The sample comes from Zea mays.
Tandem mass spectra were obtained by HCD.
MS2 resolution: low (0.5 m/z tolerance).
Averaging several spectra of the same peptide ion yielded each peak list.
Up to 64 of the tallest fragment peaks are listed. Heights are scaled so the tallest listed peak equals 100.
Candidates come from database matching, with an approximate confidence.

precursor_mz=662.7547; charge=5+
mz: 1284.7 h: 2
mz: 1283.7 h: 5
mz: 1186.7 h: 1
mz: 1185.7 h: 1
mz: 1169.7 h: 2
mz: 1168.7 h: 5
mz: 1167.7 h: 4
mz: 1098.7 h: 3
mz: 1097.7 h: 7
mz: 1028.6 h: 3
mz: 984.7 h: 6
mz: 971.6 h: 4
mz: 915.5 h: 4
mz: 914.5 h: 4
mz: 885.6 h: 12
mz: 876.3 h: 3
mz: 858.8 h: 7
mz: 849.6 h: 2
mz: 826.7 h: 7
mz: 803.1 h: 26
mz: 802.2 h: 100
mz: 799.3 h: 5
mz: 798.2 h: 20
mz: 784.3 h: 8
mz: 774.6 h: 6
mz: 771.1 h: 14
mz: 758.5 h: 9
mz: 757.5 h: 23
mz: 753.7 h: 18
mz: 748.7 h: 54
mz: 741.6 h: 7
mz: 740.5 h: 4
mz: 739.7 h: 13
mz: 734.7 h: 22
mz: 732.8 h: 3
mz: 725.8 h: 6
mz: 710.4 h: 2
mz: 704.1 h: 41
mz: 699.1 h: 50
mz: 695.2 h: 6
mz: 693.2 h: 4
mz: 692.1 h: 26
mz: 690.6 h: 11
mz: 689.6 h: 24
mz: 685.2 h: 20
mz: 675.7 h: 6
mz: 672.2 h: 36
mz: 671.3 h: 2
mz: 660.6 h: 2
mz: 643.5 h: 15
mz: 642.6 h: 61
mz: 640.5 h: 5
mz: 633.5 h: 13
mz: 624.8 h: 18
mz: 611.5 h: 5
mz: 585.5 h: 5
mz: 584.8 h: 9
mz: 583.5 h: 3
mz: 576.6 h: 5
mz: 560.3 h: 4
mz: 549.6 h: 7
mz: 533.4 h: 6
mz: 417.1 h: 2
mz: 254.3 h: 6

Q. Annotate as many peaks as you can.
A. 549.6: b9 2+ | 584.8: b10 2+ | 624.8: y10 2+ | 642.6: b5 or b11 2+ | 689.6: y5 | 690.6: y5 13C | 699.1: b12 2+ | 704.1: y12 2+ | 739.7: b13-H2O 2+ or b6-H2O | 748.7: b13 2+ | 753.7: y13 2+ or b21 3+ | 757.5: b6 | 758.5: b6 13C | 771.1: y21-H2O 3+ | 798.2: b14 2+ | 802.2: y14 2+ | 858.8: y15 2+ | 885.6: b7 | 1097.7: b9 | 1098.7: b9 13C | 1168.7: b10 | 1169.7: b10 13C | 1283.7: b11 | 1284.7: b11 13C

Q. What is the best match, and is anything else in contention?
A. RVILC[Carbamidomethyl]DKPDADIVVLPVGTPVTM[Oxidation]DFRPNR (99%)